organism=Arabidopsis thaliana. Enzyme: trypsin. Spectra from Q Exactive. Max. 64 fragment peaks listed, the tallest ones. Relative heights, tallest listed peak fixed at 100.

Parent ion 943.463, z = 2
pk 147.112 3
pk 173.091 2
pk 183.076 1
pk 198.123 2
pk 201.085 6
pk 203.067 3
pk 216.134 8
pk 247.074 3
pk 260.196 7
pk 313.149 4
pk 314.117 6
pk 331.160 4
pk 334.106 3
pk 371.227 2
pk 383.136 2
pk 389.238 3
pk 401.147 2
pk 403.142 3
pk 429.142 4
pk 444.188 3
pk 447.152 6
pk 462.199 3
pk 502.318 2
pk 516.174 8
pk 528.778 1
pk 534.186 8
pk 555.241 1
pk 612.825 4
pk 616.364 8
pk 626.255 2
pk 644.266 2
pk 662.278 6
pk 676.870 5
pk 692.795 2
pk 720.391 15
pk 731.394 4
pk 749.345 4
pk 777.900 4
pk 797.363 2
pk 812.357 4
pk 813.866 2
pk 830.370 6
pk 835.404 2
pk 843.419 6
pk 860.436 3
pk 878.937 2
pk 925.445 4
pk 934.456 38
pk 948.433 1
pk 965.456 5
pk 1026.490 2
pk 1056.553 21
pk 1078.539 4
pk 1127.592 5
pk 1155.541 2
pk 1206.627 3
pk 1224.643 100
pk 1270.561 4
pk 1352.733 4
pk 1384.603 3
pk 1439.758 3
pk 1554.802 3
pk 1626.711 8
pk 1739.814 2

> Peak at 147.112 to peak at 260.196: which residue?
Spacing 113.084 -> leucine or isoleucine (L/I), residue mass 113.084.

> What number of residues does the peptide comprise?
Residues: 17.

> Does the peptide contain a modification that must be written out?
No, none.

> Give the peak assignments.
147.11 -> y1, 260.20 -> y2, 389.24 -> y3, 502.32 -> y4, 616.36 -> y5, 731.39 -> y6, 860.44 -> y7, 1056.55 -> y9, 528.78 -> y9++, 1127.59 -> y10, 1224.64 -> y11, 612.83 -> y11++, 1352.73 -> y12, 676.87 -> y12++, 1439.76 -> y13, 720.39 -> y13++, 1554.80 -> y14, 777.90 -> y14++, 843.42 -> y15++, 878.94 -> y16++, 201.09 -> b2, 447.15 -> b4, 534.19 -> b5, 662.28 -> b6, 830.37 -> b8, 1026.49 -> b10, 1155.54 -> b11, 1270.56 -> b12, 1384.60 -> b13, 692.80 -> b13++, 749.35 -> b14++, 1626.71 -> b15, 813.87 -> b15++, 1739.81 -> b16, 371.23 -> y3-H2O, 1206.63 -> y11-H2O, 183.08 -> b2-H2O, 314.12 -> b3-H2O, 429.14 -> b4-H2O, 516.17 -> b5-H2O, 644.27 -> b6-H2O, 812.36 -> b8-H2O, 173.09 -> a2, 934.46 -> precursor-H2O++, 198.12 -> SK-H2O internal, 203.07 -> DS internal, 216.13 -> SK internal, 247.07 -> MD internal, 313.15 -> DSK-H2O internal, 331.16 -> DSK internal, 334.11 -> MDS internal, 462.20 -> MDSK internal, 555.24 -> PVEDN internal

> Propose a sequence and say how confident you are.
EAMDSKPAPVEDNLELK
Est. probability: 99%